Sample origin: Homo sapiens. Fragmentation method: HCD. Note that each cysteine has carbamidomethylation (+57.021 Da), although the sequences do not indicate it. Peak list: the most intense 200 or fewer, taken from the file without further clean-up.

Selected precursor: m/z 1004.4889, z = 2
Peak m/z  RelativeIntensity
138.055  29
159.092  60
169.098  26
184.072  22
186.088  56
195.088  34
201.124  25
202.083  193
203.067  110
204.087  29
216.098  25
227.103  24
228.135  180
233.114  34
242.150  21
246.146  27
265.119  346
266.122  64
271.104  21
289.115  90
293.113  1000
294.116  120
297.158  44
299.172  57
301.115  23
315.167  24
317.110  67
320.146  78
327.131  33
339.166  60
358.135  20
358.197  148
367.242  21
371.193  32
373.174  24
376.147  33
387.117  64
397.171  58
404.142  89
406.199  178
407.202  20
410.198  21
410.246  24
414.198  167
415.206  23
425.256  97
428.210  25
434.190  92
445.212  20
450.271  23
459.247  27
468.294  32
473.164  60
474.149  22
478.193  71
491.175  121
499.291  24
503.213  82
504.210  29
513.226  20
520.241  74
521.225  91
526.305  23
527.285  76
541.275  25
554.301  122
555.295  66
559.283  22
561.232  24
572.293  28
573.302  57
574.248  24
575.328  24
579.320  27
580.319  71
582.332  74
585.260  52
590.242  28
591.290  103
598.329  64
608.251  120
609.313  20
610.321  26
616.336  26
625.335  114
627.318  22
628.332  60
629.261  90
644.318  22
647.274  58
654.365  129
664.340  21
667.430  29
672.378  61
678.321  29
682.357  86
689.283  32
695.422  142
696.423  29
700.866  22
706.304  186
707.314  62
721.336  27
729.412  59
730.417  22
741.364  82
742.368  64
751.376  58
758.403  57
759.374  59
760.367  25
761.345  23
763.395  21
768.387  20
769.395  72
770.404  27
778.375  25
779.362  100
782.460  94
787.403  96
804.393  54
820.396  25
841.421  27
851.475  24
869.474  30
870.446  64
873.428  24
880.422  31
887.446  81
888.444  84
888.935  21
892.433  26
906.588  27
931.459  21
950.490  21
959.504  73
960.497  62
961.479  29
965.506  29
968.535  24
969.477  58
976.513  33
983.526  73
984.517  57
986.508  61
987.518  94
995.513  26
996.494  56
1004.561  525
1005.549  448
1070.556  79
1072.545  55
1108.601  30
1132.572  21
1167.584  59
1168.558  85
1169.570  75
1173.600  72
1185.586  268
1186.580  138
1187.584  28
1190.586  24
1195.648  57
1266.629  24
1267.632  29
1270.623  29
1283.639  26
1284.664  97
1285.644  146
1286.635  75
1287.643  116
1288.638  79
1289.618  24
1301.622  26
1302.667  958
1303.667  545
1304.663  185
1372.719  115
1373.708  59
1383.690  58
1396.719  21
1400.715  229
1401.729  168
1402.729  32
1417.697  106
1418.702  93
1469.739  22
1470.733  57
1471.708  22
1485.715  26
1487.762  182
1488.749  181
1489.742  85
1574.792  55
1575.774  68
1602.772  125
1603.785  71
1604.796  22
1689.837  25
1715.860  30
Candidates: {"YEINADPRLTNLSSNSDV": 0.99}
Molecular formula: C84H134N24O33
Calculated monoisotopic mass: 2006.9545 Da
Precursor mass error: +4.3 ppm
Protein's organism: Homo sapiens
Measured neutral mass: 2006.963 Da
Order not shown by the fragments: Y1-E2, P7-L9, D17-V18
Fragment assignments: 293.11 = b2, 1302.67 = y12, 1303.67 = y12 13C, 265.12 = a2, 1400.72 = b12, 202.08 = internal-SN, 706.30 = b6, 1304.66 = y12 13C2, 1487.76 = b13, 228.14 = internal-IN, 406.20 = b3, 1401.73 = b12 13C, 414.20 = internal-INAD, 1285.64 = y12-NH3, 695.42 = internal-PRLTNL, 1602.77 = y15, 294.12 = b2 13C, 608.25 = y6, 1287.64 = b11, 1372.72 = a12, 203.07 = internal-SD, 1417.70 = y13, 591.29 = b5, 1284.66 = y12-H2O, 1418.70 = y13 13C, 434.19 = y4, 521.23 = y5, 289.12 = internal-SSN, 404.14 = internal-SNSD, 888.44 = b16++, 503.21 = b4-NH3, 1288.64 = b11 13C, 320.15 = y3, 520.24 = b4, 1173.60 = b10, 1603.79 = y15 13C, 317.11 = internal-NSD, 266.12 = a2 13C, 707.31 = b6 13C, 1383.69 = b12-NH3, 299.17 = internal-INA, 1470.73 = b13-NH3, 186.09 = internal-NA, 1072.55 = b9, 1574.79 = b14, 297.16 = internal-NLS-H2O, 233.11 = y2, 376.15 = internal-SSNS, 689.28 = b6-NH3, 468.29 = internal-PRLT, 1402.73 = b12 13C2, 1715.86 = y16, 696.42 = internal-PRLTNL 13C, 1270.62 = b11-NH3, 590.24 = y6-H2O, 721.34 = y7, 201.12 = internal-LS, 216.10 = internal-TN, 315.17 = internal-NLS, 574.25 = b5-NH3, 415.21 = internal-INAD 13C, 301.12 = internal-NAD, 1471.71 = y14-NH3, 184.07 = internal-SN-H2O, 700.87 = b12++, 1469.74 = b13-H2O, 1604.80 = y15 13C2, 644.32 = b11++, 271.10 = internal-SSN-H2O, 407.20 = b3 13C